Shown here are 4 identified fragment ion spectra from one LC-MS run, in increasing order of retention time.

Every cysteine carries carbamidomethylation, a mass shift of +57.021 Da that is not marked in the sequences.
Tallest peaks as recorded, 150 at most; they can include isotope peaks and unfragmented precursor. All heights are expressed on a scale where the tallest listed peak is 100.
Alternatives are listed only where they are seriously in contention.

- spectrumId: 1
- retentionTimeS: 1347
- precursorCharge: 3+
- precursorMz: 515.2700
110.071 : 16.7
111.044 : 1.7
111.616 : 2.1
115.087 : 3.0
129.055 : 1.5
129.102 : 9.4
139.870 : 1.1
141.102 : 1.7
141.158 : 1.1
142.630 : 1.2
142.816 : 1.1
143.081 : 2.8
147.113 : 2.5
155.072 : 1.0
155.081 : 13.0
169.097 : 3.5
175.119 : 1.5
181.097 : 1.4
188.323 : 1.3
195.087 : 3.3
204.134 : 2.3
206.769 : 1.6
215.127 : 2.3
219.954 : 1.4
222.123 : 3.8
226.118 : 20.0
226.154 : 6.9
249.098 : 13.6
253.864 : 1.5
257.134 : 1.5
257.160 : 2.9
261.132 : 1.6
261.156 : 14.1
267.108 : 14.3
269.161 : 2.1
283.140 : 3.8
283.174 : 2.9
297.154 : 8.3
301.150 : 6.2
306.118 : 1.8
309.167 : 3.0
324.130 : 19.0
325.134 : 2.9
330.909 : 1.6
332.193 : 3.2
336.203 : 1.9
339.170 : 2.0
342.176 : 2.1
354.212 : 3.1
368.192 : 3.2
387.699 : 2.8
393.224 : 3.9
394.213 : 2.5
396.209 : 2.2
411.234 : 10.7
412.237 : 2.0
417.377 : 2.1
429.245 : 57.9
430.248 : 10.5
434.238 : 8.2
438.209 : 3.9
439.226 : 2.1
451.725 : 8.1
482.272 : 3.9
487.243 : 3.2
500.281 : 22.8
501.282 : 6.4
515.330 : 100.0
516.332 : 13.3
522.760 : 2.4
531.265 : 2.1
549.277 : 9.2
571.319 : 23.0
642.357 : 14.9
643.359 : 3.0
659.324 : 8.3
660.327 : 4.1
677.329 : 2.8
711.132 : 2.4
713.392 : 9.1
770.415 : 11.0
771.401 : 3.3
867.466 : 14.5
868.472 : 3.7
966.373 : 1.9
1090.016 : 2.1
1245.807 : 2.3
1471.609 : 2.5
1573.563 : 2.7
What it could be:
1. [Acetyl]-SHGPKQPGAAAAPAGGK (99%)
What each peak is: 429.245 y5+, 571.319 y7+, 500.281 y6+, 226.118 int. QP, 324.130 b3+, 110.071 immonium H, 642.357 y8+, 867.466 y11+, 267.108 b2+, 261.156 y3+, 249.098 b2-H2O+, 155.081 int. GP, 770.415 y10+, 411.234 int. GPKQ, 430.248 y5+ isotope, 129.102 y1-H2O+, 549.277 b5+, 713.392 y9+, 297.154 int. PGAA, 659.324 b6-H2O+, 434.238 y11++, 451.725 b9++, 226.154 int. PK, 501.282 y6+ isotope, 660.327 b6-H2O+ isotope, 283.140 int. QPG, 868.472 y11+ isotope, 169.097 int. AP, 195.087 int. HG, 487.243 b10++, 368.192 int. PGAAA, 332.193 y4+, 354.212 int. PKQ, 115.087 int. AA-CO, 643.359 y8+ isotope, 325.134 b3+ isotope, 283.174 int. GPK, 257.160 int. KQ, 677.329 b6+, 387.699 b7++, 143.081 int. AA, 147.113 y1+, 522.760 b11++, 215.127 y5++, 204.134 y2+, 531.265 b5-H2O+, 412.237 int. GPKQ isotope, 339.170 b6++, 306.118 b3-H2O+, 141.102 int. AP-CO

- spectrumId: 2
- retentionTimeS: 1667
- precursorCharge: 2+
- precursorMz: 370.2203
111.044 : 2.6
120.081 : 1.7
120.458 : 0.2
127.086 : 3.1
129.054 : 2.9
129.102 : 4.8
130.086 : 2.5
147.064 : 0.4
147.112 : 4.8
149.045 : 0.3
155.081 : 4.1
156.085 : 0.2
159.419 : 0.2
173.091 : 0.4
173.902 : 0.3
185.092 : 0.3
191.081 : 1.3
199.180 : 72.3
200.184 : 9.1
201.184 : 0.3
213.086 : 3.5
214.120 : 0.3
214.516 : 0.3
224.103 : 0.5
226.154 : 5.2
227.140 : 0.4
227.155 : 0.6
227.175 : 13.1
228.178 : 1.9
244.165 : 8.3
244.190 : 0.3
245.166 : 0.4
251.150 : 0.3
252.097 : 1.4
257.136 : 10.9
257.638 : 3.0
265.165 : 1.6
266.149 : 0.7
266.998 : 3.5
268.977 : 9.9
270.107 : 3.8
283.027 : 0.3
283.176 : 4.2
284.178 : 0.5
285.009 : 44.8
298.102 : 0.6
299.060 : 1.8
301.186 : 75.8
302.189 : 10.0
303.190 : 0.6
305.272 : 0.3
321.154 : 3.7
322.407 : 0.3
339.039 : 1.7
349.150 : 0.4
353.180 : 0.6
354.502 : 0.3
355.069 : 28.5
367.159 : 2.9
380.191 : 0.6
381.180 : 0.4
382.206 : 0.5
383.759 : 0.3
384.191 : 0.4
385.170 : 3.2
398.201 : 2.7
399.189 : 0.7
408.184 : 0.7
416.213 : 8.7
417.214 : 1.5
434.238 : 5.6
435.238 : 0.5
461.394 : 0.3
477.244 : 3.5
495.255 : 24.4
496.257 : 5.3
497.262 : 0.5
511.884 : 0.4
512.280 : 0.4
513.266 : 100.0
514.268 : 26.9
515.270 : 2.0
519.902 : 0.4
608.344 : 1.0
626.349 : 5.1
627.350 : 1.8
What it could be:
1. ILPN[Deamidated]GPK (99%)
What each peak is: 513.266 y5+, 301.186 y3+, 199.180 a2+, 514.268 y5+ isotope, 227.175 b2+, 257.136 y5++, 302.189 y3+ isotope, 200.184 a2+ isotope, 416.213 y4+, 244.165 y2+, 226.154 y2-H2O+, 626.349 y6+, 129.102 y1-H2O+, 147.112 y1+, 283.176 y3-H2O+, 155.081 int. GP, 270.107 int. PN[Deamidated]G, 213.086 int. PN[Deamidated], 127.086 int. GP-CO, 257.638 y5++ isotope, 367.159 int. PN[Deamidated]GP, 398.201 y4-H2O+, 130.086 y1-NH3+, 515.270 y5+ 2nd isotope, 228.178 b2+ isotope, 627.350 y6+ isotope, 417.214 y4+ isotope, 399.189 y4-NH3+, 303.190 y3+ 2nd isotope, 227.155 y2-H2O+ isotope, 284.178 y3-H2O+ isotope, 245.166 y2+ isotope, 227.140 y2-NH3+, 185.092 int. PN[Deamidated]-CO, 201.184 a2+ 2nd isotope, 156.085 int. GP isotope

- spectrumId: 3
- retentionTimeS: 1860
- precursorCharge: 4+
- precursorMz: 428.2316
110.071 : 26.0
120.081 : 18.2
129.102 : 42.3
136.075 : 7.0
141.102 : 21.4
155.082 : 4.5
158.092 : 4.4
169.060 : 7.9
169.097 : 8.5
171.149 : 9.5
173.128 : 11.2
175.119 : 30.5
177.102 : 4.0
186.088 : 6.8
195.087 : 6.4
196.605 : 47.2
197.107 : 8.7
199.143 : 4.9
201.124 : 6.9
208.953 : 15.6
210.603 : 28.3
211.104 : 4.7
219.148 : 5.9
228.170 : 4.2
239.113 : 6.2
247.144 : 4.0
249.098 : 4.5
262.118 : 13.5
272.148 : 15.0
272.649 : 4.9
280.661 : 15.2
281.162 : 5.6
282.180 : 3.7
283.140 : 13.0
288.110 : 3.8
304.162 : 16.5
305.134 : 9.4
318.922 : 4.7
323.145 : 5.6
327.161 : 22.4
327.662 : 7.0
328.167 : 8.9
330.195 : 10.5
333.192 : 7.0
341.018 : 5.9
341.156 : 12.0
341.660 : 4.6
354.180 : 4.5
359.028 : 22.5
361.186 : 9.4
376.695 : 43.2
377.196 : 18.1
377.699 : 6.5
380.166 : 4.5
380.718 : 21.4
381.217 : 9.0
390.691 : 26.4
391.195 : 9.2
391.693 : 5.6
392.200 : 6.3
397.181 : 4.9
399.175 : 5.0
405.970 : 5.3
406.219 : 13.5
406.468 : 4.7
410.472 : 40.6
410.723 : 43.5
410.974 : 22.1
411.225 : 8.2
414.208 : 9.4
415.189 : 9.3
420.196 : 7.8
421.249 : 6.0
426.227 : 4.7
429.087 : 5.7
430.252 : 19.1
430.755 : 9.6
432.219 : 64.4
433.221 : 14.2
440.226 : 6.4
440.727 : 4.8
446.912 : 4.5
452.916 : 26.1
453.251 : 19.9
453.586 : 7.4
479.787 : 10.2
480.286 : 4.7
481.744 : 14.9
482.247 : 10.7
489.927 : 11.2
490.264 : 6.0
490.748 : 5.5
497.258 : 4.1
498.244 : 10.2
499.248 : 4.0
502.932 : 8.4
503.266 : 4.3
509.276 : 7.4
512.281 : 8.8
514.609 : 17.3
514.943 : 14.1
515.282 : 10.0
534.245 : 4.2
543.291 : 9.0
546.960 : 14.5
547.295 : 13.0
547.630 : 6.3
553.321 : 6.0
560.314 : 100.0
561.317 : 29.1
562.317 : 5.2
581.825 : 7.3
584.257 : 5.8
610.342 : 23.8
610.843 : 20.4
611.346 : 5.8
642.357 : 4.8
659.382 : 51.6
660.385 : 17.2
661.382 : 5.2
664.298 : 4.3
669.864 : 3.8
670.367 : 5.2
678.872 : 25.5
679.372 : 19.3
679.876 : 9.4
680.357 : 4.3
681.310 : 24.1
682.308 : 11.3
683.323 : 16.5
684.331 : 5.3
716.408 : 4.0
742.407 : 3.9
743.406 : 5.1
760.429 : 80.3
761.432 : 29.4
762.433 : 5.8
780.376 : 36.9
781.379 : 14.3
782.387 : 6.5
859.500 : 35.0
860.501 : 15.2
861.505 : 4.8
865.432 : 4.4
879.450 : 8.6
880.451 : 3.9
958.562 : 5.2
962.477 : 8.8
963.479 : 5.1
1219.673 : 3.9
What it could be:
1. APGQHGGFVVTVKQER (99%)
What each peak is: 560.314 y4+, 760.429 y6+, 432.219 y3+, 659.382 y5+, 410.723 y15++++ isotope, 410.472 y15++++, 859.500 y7+, 175.119 y1+, 761.432 y6+ isotope, 561.317 y4+ isotope, 452.916 y12+++, 110.071 immonium H, 678.872 y12++, 610.342 y11++, 410.974 y15++++ 2nd isotope, 380.718 y6++, 141.102 a2+, 610.843 y11++ isotope, 453.251 y12+++ isotope, 679.372 y12++ isotope, 430.252 y7++, 120.081 immonium F, 514.609 y14+++, 660.385 y5+ isotope, 304.162 y2+, 280.661 y4++, 860.501 y7+ isotope, 272.148 y4-NH3++, 546.960 y15+++, 433.221 y3+ isotope, 514.943 y14+++ isotope, 262.118 int. GGF, 283.140 int. PGQ, 547.295 y15+++ isotope, 173.128 int. VT-CO, 330.195 y5++, 479.787 y8++, 515.282 y14+++ 2nd isotope, 430.755 y7++ isotope, 171.149 int. VV-CO, 361.186 int. GGFV, 679.876 y12++ 2nd isotope, 414.208 y3-H2O+, 415.189 y3-NH3+, 543.291 y4-NH3+, 381.217 y6++ isotope, 169.097 b2+, 411.225 y15++++ 3rd isotope, 420.196 int. PGQH, 453.586 y12+++ 2nd isotope, 201.124 int. VT, 186.088 int. GQ, 195.087 int. HG, 547.630 y15+++ 2nd isotope, 553.321 y9++, 421.249 y7-H2O++, 219.148 int. FV-CO, 611.346 y11++ 2nd isotope, 762.433 y6+ 2nd isotope, 281.162 y4++ isotope, 323.145 int. GQH, 958.562 y8+, 670.367 y12-H2O++ isotope, 562.317 y4+ 2nd isotope, 743.406 y6-NH3+, 399.175 int. HGGF, 199.143 int. VV, 272.649 y4-NH3++ isotope, 861.505 y7+ 2nd isotope, 642.357 y5-NH3+, 480.286 y8++ isotope, 155.082 int. PG, 354.180 b4+, 380.166 int. GQHG, 158.092 y1-NH3+, 534.245 int. PGQHGG, 228.170 int. VK, 247.144 int. FV, 1219.673 y11+, 669.864 y12-H2O++

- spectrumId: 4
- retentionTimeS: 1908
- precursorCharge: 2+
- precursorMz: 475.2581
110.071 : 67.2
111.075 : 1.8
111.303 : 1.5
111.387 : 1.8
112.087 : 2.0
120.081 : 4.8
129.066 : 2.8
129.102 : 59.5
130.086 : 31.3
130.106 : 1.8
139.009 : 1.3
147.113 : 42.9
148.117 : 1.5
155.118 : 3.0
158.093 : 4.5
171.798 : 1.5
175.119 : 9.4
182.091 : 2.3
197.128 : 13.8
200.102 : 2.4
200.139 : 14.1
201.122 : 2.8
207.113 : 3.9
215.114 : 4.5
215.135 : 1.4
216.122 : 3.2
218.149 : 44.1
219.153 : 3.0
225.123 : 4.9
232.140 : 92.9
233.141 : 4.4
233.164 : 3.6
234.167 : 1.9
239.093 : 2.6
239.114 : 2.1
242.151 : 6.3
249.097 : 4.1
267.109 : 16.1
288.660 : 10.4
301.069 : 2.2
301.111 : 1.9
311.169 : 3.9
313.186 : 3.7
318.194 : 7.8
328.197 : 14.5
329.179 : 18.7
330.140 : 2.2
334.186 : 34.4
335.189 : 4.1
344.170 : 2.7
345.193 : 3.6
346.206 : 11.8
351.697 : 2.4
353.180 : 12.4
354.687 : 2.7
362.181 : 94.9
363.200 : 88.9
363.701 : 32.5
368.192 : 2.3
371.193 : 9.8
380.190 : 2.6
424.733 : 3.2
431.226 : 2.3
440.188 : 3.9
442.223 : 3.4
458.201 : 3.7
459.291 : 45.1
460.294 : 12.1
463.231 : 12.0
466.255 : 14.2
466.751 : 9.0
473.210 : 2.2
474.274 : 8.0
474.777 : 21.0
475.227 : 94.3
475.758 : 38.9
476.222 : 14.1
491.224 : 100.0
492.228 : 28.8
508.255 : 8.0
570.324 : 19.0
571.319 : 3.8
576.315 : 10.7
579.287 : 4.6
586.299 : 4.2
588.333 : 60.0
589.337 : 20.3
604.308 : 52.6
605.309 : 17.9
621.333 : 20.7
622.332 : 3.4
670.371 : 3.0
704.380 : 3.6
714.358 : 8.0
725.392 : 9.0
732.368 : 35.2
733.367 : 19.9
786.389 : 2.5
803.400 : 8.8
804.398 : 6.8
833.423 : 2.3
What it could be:
1. [Gln->pyro-Glu]-QLHELQAK (99%)
What each peak is: 491.224 b4+, 362.181 b3+, 363.200 y6++, 110.071 immonium H, 588.333 y5+, 129.102 y1-H2O+, 604.308 b5+, 459.291 y4+, 218.149 y2+, 147.113 y1+, 732.368 b6+, 334.186 a3+, 363.701 y6++ isotope, 130.086 y1-NH3+, 492.228 b4+ isotope, 589.337 y5+ isotope, 733.367 b6+ isotope, 570.324 y5-H2O+, 329.179 y3-NH3+, 605.309 b5+ isotope, 267.109 int. HE, 328.197 y3-H2O+, 466.255 prec-H2O++, 200.139 y2-H2O+, 197.128 a2+, 353.180 int. ELQ-H2O, 460.294 y4+ isotope, 463.231 a4+, 346.206 y3+, 576.315 a5+, 371.193 int. ELQ, 725.392 y6+, 803.400 b7+, 714.358 b6-H2O+, 804.398 b7+ isotope, 242.151 int. LQ, 225.123 b2+, 586.299 b5-H2O+, 249.097 int. HE-H2O, 335.189 a3+ isotope, 207.113 b2-H2O+, 313.186 int. LQA, 219.153 y2+ isotope, 201.122 y2-NH3+, 344.170 b3-H2O+, 354.687 y6-NH3++, 380.190 int. LHE, 200.102 int. QA, 473.210 b4-H2O+, 239.114 int. HE-CO, 111.075 immonium H isotope, 130.106 y1-H2O+ isotope, 148.117 y1+ isotope

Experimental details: Sample species: Homo sapiens. Proteins were digested with trypsin. Dissociation method: HCD.